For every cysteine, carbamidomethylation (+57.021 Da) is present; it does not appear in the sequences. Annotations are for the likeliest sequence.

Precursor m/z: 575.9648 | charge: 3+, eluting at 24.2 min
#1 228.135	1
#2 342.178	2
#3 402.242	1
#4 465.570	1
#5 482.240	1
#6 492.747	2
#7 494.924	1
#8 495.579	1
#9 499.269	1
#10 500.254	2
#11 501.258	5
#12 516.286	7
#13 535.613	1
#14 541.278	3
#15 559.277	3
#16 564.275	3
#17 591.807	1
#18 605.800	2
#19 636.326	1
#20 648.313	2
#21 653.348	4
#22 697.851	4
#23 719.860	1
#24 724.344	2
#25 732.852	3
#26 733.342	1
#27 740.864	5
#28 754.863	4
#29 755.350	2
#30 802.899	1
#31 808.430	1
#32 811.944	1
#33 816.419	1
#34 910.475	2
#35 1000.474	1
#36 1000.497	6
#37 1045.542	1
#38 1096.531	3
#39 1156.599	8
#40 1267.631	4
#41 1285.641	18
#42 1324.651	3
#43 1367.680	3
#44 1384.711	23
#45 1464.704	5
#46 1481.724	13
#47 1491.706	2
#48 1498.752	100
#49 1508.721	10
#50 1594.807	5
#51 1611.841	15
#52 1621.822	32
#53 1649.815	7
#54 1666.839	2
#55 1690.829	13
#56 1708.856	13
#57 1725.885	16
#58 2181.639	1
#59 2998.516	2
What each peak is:
y3 +LNR 402.24
y4 +N 516.29
y5 +H 653.35
y6 +Y 816.42
y8 +PS 1000.50
y9 +R 1156.60
y10 +E 1285.64
y11 +V 1384.71
y12 +N 1498.75
y12(3+) 500.25
y13 +L 1611.84
b2 +NL 228.14
b3 +N 342.18
b8 910.48
b10(2+) +YH 605.80
b11 +N 1324.65
y5-NH3 636.33
y10-H2O 1267.63
y11-NH3 1367.68
y12-NH3 1481.72
y13-NH3 1594.81
prec 1725.89
Leading candidate: NLNVERPSYHNLNR (0.99)
PTMs: none
Precursor error: +1.1 ppm
Matched intensity: 62%
Bond coverage: 10 of 13
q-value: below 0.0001
Neutral mass: 1724.873 Da
Order not fixed by the main ion series: P7-S8, L12-R14

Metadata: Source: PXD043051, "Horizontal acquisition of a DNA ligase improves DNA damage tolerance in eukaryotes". Taxonomy: Adineta vaga. The peptides come from proteins digested with trypsin. Acquired on timsTOF Pro.